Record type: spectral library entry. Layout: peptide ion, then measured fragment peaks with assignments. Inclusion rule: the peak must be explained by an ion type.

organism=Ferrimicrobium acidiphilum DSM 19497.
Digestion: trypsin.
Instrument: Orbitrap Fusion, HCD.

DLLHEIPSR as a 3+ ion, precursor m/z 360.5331
110.071 28 Imm-H
158.092 3 y1-NH3
175.119 22 y1
180.106 17 y3++
185.093 2 internal-PS
201.124 100 a2
223.156 12 internal-LH-CO
229.118 7 b2
239.114 4 internal-HE-CO
245.125 4 y2-NH3
249.098 4 internal-HE-H2O
251.151 40 internal-LH
262.151 19 y2
267.109 14 internal-HE
341.193 9 y3-H2O
342.178 14 y3-NH3
352.196 8 b6-H2O++
362.183 6 internal-LHE-H2O
364.235 2 internal-LLH
369.699 62 y6++
380.193 25 internal-LHE
417.235 2 y7-H2O++
426.241 18 y7++
451.267 5 a4
472.288 27 y4
479.261 11 b4
493.278 4 internal-LLHE
580.308 4 a5
583.320 7 y5-H2O
590.294 3 b5-H2O
601.330 68 y5
608.304 15 b5
738.389 7 y6
Reliability: 0.99

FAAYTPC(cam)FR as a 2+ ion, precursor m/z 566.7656
120.081 30 Imm-F
191.118 35 a2
219.113 46 b2
290.150 26 b3
336.158 7 internal-AYT
579.272 68 y4
680.321 55 y5
843.384 61 y6
914.422 100 y7
985.458 21 y8
Reliability: 0.99

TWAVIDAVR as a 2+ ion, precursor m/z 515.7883
175.118 7 y1
260.140 36 a2
288.136 28 b2
345.224 8 y3
359.173 12 b3
573.338 27 y5
672.406 30 y6
743.444 100 y7
Reliability: 0.99

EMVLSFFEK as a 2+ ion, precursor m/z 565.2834
120.081 5 Imm-F
129.102 3 y1-H2O
130.086 3 y1-NH3
147.113 7 y1
185.164 8 internal-VL-CO
201.124 2 internal-LS
207.112 2 internal-SF-CO
213.160 5 internal-VL
233.095 34 a2
235.108 4 internal-SF
243.080 8 b2-H2O
249.124 2 internal-FE-CO
258.145 9 y2-H2O
261.090 24 b2
267.150 2 internal-FF-CO
276.156 10 y2
277.118 5 internal-FE
282.181 1 internal-VLS-H2O
295.144 3 internal-FF
300.191 2 internal-VLS
330.181 5 internal-LSF-H2O
342.148 20 b3-H2O
348.192 2 internal-LSF
360.159 5 b3
382.176 6 internal-SFF
385.709 2 y6++
423.224 23 y3
426.241 1 y7-H2O++
455.233 3 b4-H2O
495.263 1 internal-LSFF
511.219 4 internal-SFFE
542.267 2 b5-H2O
570.292 26 y4
639.315 4 y5-H2O
657.324 100 y5
752.395 6 y6-H2O
770.408 92 y6
851.466 2 y7-H2O
869.475 56 y7
1000.514 3 y8
Reliability: 0.99

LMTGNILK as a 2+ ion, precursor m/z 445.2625
104.053 4 Imm-M
129.102 2 y1-H2O
130.086 2 y1-NH3
147.113 5 y1
217.137 63 a2
233.096 1 internal-MT
245.132 13 b2
260.197 8 y2
273.120 9 internal-TGN
285.156 2 internal-GNI
323.201 1 y6++
346.180 1 b3
373.281 2 y3
379.716 6 y7-H2O++
386.204 10 internal-TGNI
436.258 7 prec-H2O++
487.326 2 y4
500.222 1 b5-NH3
517.245 2 b5
544.348 12 y5
612.318 3 b6-H2O
627.384 2 y6-H2O
630.327 1 b6
645.394 100 y6
758.424 13 y7-H2O
776.435 35 y7
Reliability: 0.99